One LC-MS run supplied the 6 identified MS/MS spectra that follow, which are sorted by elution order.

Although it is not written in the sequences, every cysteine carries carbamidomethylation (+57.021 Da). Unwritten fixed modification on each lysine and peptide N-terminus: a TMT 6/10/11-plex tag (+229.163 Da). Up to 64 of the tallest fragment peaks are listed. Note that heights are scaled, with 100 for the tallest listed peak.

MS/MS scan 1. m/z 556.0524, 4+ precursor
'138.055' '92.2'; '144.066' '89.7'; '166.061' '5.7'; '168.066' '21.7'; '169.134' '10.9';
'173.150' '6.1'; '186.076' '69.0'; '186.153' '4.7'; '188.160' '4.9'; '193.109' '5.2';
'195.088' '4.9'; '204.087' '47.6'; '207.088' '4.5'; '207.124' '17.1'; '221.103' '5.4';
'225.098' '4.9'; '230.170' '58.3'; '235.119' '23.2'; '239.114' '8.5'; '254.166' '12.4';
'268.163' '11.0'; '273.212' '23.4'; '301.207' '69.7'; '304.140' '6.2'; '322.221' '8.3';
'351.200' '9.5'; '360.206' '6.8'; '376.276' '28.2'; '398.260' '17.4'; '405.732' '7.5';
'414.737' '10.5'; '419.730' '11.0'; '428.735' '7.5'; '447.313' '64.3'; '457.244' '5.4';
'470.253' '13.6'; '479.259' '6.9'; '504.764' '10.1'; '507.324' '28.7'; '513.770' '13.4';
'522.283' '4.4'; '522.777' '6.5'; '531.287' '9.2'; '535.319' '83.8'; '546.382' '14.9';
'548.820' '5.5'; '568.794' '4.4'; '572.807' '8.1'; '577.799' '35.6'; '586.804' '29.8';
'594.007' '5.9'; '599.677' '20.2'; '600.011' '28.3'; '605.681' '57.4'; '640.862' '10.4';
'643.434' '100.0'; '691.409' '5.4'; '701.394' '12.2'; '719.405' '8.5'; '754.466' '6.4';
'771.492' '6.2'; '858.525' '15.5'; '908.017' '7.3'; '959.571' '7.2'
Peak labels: 376.276 = y1, 447.313 = y2, 546.382 = y3, 643.434 = y4, 322.221 = y4++, 771.492 = y5, 858.525 = y6, 959.571 = y7, 548.820 = y8++, 640.862 = y10++, 301.207 = b1, 398.260 = b2, 535.319 = b3, 268.163 = b3++, 719.405 = b5, 360.206 = b5++, 428.735 = b6++, 479.259 = b7++, 522.777 = b8++, 586.804 = b9++, 754.466 = y5-NH3, 701.394 = b5-H2O, 351.200 = b5-H2O++, 419.730 = b6-H2O++, 470.253 = b7-H2O++, 513.770 = b8-H2O++, 577.799 = b9-H2O++, 273.212 = a1, 507.324 = a3, 691.409 = a5, 138.055 = HexNAc fragment oxonium, 144.066 = HexNAc fragment oxonium, 168.066 = HexNAc-2H2O oxonium, 186.076 = HexNAc-H2O oxonium, 204.087 = HexNAc oxonium, 605.681 = Y0+++, 908.017 = Y0++, 207.088 = internal SH-H2O, 207.124 = internal PH-CO, 221.103 = internal HT-H2O, 225.098 = internal SH, 235.119 = internal PH, 239.114 = internal HT, 230.170 = tag ion
Shortlist:
- APHPSHTSQPVAK and O-linked sugar of composition HexNAc2 (+406.159 Da), position not fixed by the fragments - strong, 90%

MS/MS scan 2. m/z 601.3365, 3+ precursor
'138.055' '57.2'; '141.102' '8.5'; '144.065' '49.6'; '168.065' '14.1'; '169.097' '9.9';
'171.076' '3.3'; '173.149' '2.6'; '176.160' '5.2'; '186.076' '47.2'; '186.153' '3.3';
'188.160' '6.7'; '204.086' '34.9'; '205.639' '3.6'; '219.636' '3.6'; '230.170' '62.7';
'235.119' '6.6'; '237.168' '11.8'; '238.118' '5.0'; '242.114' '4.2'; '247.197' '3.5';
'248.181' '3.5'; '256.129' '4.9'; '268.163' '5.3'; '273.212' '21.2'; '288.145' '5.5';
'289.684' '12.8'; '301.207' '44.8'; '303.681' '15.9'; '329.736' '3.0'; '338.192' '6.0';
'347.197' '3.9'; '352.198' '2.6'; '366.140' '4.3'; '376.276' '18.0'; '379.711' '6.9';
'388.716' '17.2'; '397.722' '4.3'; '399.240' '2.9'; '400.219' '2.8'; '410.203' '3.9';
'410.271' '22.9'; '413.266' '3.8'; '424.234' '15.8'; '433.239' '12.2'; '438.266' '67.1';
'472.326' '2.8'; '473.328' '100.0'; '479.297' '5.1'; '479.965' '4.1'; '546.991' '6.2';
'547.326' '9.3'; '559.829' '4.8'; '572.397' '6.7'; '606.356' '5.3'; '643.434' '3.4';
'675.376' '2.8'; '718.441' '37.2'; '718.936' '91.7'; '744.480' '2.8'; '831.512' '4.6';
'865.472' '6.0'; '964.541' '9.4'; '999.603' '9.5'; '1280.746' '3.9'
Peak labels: 376.276 = y1, 473.328 = y2, 237.168 = y2++, 572.397 = y3, 643.434 = y4, 744.480 = y5, 831.512 = y6, 999.603 = y8, 301.207 = b1, 438.266 = b2, 219.636 = b2++, 268.163 = b3++, 606.356 = b4, 303.681 = b4++, 347.197 = b5++, 397.722 = b6++, 865.472 = b7, 433.239 = b7++, 964.541 = b8, 559.829 = y9-H2O++, 675.376 = b5-H2O, 338.192 = b5-H2O++, 388.716 = b6-H2O++, 424.234 = b7-H2O++, 273.212 = a1, 410.271 = a2, 138.055 = HexNAc fragment oxonium, 144.065 = HexNAc fragment oxonium, 168.065 = HexNAc-2H2O oxonium, 186.076 = HexNAc-H2O oxonium, 204.086 = HexNAc oxonium, 366.140 = HexHexNAc oxonium, 718.936 = Y0++, 141.102 = internal PA-CO, 169.097 = internal PA, 235.119 = internal HP, 238.118 = internal PAS-H2O, 256.129 = internal PAS, 230.170 = tag ion
Shortlist:
- AHPASTAVPK + O-linked sugar of composition HexNAc1Hex1 (+365.132 Da) (site open) - strong, 90%

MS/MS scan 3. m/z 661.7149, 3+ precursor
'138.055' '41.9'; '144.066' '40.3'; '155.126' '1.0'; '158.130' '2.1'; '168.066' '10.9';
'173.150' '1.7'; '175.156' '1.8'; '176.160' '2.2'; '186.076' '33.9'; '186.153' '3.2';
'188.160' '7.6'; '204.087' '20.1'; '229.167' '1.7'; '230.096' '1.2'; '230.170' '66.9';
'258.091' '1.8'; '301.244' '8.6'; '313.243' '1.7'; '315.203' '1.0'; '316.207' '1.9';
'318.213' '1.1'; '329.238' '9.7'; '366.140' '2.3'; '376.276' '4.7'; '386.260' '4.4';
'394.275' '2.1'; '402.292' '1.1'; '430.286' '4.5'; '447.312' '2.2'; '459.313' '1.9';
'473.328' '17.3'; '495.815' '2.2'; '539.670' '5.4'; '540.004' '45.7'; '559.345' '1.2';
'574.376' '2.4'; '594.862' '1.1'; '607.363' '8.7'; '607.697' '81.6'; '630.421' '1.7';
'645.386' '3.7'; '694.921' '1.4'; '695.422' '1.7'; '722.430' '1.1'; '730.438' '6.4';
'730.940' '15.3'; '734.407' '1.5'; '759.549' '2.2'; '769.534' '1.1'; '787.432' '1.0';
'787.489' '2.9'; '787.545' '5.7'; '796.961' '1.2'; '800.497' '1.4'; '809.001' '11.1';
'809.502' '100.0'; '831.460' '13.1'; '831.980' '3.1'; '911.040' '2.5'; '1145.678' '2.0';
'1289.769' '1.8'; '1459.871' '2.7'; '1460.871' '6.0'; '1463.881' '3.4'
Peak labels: 376.276 = y1, 473.328 = y2, 574.376 = y3, 734.407 = y4, 831.460 = y5, 594.862 = y6++, 1289.769 = y7, 645.386 = y7++, 329.238 = b1, 430.286 = b2, 787.545 = b3, 394.275 = b3++, 1145.678 = b6, 769.534 = b3-H2O, 301.244 = a1, 402.292 = a2, 759.549 = a3, 138.055 = HexNAc fragment oxonium, 144.066 = HexNAc fragment oxonium, 168.066 = HexNAc-2H2O oxonium, 186.076 = HexNAc-H2O oxonium, 204.087 = HexNAc oxonium, 366.140 = HexHexNAc oxonium, 540.004 = Y0+++, 607.697 = Y1+++, 809.502 = Y0++, 911.040 = Y1++, 230.096 = internal PC-CO, 258.091 = internal PC, 459.313 = internal TK, 230.170 = tag ion
Shortlist:
- VTKPCTPK and O-linked sugar of composition HexNAc1Hex1 (+365.132 Da), position not fixed by the fragments - strong, 90%

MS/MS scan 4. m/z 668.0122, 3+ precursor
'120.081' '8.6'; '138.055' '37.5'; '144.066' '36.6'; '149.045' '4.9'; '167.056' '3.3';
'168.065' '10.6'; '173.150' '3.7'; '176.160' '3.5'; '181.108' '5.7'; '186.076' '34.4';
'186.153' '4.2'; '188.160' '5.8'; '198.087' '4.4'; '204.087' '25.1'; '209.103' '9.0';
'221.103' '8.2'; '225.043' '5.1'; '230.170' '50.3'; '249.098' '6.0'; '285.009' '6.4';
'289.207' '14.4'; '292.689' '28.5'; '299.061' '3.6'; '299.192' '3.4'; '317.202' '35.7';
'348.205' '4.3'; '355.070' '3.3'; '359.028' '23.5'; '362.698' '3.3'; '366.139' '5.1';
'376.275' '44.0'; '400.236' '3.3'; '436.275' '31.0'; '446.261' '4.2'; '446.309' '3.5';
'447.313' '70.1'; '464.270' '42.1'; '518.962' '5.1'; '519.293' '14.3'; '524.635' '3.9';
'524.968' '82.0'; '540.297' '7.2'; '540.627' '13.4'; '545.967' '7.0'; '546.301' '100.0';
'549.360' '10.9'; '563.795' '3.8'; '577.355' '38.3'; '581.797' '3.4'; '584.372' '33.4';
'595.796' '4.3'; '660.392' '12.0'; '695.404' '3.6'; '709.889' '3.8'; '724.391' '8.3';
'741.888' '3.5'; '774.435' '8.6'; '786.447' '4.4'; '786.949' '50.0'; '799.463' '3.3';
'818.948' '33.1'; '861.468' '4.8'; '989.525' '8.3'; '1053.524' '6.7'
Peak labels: 376.275 = y1, 447.313 = y2, 584.372 = y3, 292.689 = y3++, 799.463 = y5, 400.236 = y5++, 317.202 = b1, 464.270 = b2, 577.355 = b3, 724.391 = b4, 1053.524 = b7, 595.796 = b8++, 695.404 = y4-NH3, 348.205 = y4-NH3++, 446.261 = b2-H2O, 660.392 = b4-CH4SO, 774.435 = b5-CH4SO, 861.468 = b6-CH4SO, 989.525 = b7-CH4SO, 289.207 = a1, 436.275 = a2, 549.360 = a3, 138.055 = HexNAc fragment oxonium, 144.066 = HexNAc fragment oxonium, 168.065 = HexNAc-2H2O oxonium, 186.076 = HexNAc-H2O oxonium, 204.087 = HexNAc oxonium, 366.139 = HexHexNAc oxonium, 546.301 = Y0+++, 818.948 = Y0++, 181.108 = internal HA-CO, 209.103 = internal HA, 120.081 = imm. F, 230.170 = tag ion
Shortlist:
- SFLM(ox)NSQHAK, carrying O-linked sugar of composition HexNAc1Hex1 (+365.132 Da) at an undetermined site - strong, 90%

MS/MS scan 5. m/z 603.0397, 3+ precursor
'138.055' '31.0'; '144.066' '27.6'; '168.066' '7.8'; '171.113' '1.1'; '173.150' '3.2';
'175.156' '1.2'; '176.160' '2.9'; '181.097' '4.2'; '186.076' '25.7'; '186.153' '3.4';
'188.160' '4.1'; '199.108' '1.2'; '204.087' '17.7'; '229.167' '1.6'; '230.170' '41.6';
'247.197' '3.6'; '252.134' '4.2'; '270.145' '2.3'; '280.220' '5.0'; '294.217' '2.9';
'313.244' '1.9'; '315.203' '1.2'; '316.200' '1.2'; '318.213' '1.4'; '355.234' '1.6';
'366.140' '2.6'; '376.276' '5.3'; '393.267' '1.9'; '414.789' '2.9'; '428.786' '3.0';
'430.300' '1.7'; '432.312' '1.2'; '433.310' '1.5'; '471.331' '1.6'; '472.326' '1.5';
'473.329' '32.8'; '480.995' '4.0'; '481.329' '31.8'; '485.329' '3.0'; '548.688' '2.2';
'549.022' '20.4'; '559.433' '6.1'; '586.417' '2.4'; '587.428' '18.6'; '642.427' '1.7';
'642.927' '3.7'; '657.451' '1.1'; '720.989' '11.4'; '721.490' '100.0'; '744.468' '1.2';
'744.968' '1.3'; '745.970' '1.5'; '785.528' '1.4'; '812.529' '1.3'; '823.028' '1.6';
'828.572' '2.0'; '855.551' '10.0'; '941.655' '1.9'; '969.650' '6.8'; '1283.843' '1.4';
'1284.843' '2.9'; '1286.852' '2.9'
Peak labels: 376.276 = y1, 473.329 = y2, 586.417 = y3, 657.451 = y4, 855.551 = y6, 587.428 = b1, 294.217 = b1++, 785.528 = b3, 393.267 = b3++, 428.786 = b4++, 969.650 = b5, 485.329 = b5++, 559.433 = a1, 941.655 = a5, 138.055 = HexNAc fragment oxonium, 144.066 = HexNAc fragment oxonium, 168.066 = HexNAc-2H2O oxonium, 186.076 = HexNAc-H2O oxonium, 204.087 = HexNAc oxonium, 366.140 = HexHexNAc oxonium, 481.329 = Y0+++, 549.022 = Y1+++, 721.490 = Y0++, 823.028 = Y1++, 171.113 = internal PT-CO, 181.097 = internal PT-H2O, 199.108 = internal PT, 252.134 = internal PTA-H2O, 270.145 = internal PTA, 230.170 = tag ion
Shortlist:
- KPT(O-HexNAc1Hex1)AIPK - strong, 90%

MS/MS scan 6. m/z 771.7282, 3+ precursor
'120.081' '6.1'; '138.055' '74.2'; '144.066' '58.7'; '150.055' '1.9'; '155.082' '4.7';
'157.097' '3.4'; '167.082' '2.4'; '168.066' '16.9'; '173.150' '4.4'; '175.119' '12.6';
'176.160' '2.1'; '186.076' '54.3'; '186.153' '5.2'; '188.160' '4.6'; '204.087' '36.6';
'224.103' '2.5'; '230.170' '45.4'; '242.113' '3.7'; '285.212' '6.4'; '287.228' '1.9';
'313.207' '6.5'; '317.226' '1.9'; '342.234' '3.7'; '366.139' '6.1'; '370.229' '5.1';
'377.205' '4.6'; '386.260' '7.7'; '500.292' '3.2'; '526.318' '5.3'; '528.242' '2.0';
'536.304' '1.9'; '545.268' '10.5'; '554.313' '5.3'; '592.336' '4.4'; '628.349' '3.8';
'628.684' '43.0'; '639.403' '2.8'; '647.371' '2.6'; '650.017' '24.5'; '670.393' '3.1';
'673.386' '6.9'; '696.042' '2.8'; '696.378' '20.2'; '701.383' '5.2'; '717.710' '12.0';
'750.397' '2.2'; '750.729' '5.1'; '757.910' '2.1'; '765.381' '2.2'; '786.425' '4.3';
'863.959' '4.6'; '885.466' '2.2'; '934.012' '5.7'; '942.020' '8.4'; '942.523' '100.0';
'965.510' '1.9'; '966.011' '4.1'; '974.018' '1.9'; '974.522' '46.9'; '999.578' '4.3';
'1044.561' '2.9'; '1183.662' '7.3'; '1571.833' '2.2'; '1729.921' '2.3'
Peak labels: 175.119 = y1, 545.268 = y5, 999.578 = y7, 500.292 = y7++, 1183.662 = y9, 592.336 = y9++, 757.910 = y12++, 1571.833 = y13, 786.425 = y13++, 377.205 = b1, 765.381 = b5, 528.242 = y5-NH3, 370.229 = b2-CH4SO, 554.313 = b4-CH4SO, 701.383 = b5-CH4SO, 885.466 = b7-CH4SO, 138.055 = HexNAc fragment oxonium, 144.066 = HexNAc fragment oxonium, 168.066 = HexNAc-2H2O oxonium, 186.076 = HexNAc-H2O oxonium, 204.087 = HexNAc oxonium, 366.139 = HexHexNAc oxonium, 650.017 = Y0+++, 717.710 = Y1+++, 974.522 = Y0++, 750.397 = precursor-CH4SO+++, 155.082 = internal GP, 224.103 = internal GPS-H2O, 242.113 = internal GPS, 639.403 = internal PSPK, 120.081 = imm. F, 230.170 = tag ion, 750.729 = precursor-CH4SO+++ iso1
Shortlist:
- M(ox)GPSFPSPKPGSER, carrying O-linked sugar of composition HexNAc1Hex1 (+365.132 Da) at an undetermined site - strong, 90%

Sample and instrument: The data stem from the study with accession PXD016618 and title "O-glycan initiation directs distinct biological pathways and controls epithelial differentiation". The sample material stems from Homo sapiens. Sample details: run type: fraction series; strain: HaCaT; material: keratinocyte cell line; extract: Jacalin lectin enriched desialylated O-glycopeptides; method: TMT10plex, Orbitrap Fusion, HCD/ETD; mixed conditions: wild type, GALNT1 knockout, GALNT2 knockout, GALNT3 knockout (three clones each); fraction: high pH fraction 7. Digestion: trypsin.